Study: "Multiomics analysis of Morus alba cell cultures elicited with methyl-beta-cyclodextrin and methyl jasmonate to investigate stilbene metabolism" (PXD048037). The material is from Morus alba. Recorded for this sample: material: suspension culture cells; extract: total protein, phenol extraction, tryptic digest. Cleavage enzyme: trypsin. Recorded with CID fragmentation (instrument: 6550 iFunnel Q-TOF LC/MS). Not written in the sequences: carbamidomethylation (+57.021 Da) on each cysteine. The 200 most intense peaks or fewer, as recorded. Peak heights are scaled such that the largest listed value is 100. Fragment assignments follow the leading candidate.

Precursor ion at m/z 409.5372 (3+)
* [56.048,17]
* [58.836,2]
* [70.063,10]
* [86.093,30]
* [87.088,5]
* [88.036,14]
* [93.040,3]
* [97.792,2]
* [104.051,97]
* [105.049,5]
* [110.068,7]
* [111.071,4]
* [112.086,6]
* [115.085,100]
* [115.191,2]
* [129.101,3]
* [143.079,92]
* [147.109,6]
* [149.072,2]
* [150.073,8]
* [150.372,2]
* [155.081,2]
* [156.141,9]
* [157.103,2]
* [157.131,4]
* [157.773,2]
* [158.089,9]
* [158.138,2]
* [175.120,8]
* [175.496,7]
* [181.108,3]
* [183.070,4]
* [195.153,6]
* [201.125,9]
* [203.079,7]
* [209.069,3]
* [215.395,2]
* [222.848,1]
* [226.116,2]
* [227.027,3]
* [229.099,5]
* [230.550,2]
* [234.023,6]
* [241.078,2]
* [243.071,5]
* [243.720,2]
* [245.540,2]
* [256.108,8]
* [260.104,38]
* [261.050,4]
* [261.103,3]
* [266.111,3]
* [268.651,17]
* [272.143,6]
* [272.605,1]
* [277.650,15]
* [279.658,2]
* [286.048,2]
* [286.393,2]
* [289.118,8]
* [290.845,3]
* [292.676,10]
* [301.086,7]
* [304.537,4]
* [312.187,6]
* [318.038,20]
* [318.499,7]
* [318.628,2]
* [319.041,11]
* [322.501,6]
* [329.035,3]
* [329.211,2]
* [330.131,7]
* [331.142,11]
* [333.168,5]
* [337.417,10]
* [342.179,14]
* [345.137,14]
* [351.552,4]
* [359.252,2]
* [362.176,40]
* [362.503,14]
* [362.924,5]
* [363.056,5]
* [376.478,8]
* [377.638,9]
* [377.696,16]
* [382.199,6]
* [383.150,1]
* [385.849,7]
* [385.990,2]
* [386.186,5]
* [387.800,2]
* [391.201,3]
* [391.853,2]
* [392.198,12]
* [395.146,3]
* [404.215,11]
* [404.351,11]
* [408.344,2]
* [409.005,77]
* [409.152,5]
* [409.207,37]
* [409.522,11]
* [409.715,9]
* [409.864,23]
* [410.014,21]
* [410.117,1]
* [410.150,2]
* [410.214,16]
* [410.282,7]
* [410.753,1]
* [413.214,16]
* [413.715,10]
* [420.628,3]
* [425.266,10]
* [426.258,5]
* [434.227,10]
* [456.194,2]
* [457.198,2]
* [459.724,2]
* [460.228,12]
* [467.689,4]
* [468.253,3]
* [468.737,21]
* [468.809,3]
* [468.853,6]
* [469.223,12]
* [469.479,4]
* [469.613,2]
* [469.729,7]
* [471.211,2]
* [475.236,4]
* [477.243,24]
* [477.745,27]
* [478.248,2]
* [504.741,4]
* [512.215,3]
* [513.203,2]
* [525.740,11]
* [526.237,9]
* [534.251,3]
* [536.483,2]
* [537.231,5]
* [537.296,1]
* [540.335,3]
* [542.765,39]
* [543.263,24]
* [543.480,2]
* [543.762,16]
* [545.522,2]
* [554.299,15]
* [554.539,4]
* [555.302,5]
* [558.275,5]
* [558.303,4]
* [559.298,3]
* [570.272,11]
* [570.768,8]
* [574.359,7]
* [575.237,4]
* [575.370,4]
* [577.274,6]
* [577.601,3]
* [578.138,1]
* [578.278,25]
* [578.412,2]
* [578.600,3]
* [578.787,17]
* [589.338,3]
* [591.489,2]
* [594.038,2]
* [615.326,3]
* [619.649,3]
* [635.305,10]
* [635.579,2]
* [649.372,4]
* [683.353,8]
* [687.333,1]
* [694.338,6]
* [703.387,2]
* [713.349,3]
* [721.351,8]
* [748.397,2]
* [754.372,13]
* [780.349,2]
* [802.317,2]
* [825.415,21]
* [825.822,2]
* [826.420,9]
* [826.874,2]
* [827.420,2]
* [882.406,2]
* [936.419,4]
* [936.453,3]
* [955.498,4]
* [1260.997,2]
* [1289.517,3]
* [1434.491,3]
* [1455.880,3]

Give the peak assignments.
175.120 [y1] | 425.266 [y3] | 554.299 [y4] | 683.353 [y5] | 342.179 [y5 2+] | 754.372 [y6] | 377.696 [y6 2+] | 825.415 [y7] | 413.214 [y7 2+] | 477.243 [y8 2+] | 318.499 [y8 3+] | 542.765 [y9 2+] | 362.176 [y9 3+] | 578.278 [y10 2+] | 143.079 [b2] | 268.651 [y4-H2O 2+] | 333.168 [y5-H2O 2+] | 404.215 [y7-H2O 2+] | 936.453 [y8-NH3] | 468.737 [y8-NH3 2+] | 534.251 [y9-NH3 2+] | 256.108 [b3-H2O] | 456.194 [b5-NH3] | 115.085 [a2] | 260.104 [internal-MQ] | 330.131 [internal-AEE] | 331.142 [internal-AMQ] | 104.051 [imm M] | 112.086 [imm R-NH3] | 413.715 [y7 2+ M+1] | 477.745 [y8 2+ M+1] | 478.248 [y8 2+ M+2] | 543.263 [y9 2+ M+1] | 543.762 [y9 2+ M+2] | 555.302 [y4 M+1] | 826.420 [y7 M+1] | 827.420 [y7 M+2]

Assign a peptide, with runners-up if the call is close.
1) AAMQAAEELHR (99%)